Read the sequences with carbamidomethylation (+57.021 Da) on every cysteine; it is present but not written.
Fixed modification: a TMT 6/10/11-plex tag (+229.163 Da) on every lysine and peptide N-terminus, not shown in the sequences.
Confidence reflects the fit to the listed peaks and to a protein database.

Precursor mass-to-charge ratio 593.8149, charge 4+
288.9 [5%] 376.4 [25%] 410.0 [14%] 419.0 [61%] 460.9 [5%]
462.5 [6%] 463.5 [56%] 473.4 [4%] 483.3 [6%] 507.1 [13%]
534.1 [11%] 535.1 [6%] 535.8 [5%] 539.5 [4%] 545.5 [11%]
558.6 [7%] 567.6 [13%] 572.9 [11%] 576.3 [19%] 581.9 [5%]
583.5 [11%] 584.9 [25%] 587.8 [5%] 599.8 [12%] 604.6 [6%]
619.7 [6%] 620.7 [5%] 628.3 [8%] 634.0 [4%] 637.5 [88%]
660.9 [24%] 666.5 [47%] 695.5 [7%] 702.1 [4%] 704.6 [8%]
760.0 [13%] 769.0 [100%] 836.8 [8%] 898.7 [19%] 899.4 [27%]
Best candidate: LDHEEEPQLSEPYLSK (99%)
PTMs: only the fixed ones
Chemical formula: C100[13C]8H168N22[15N]2O35
Explained intensity: 54%
Bonds covered: 7 of 15
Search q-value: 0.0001
Protein's organism: Mus musculus
Observed mass: 2371.230 Da
Residues the ladder does not order: L1-Q8, P12-Y13
Annotation: 376.4 = y1 | 463.5 = y2 | 576.3 = y3 | 288.9 = y3^2+ | 836.8 = y5 | 419.0 = y5^2+ | 583.5 = y8^2+ | 604.6 = b8^2+ | 660.9 = b9^2+ | 704.6 = b10^2+ | 769.0 = b11^2+ | 899.4 = b13^2+ | 558.6 = y3-H2O | 760.0 = b11-H2O^2+ | 567.6 = a3

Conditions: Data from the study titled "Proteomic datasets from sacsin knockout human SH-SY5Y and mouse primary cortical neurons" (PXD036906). The sample was obtained from Mus musculus. Cleavage enzyme: trypsin. Ion dissociation was performed by CID. MS2 resolution: low (0.5 m/z tolerance).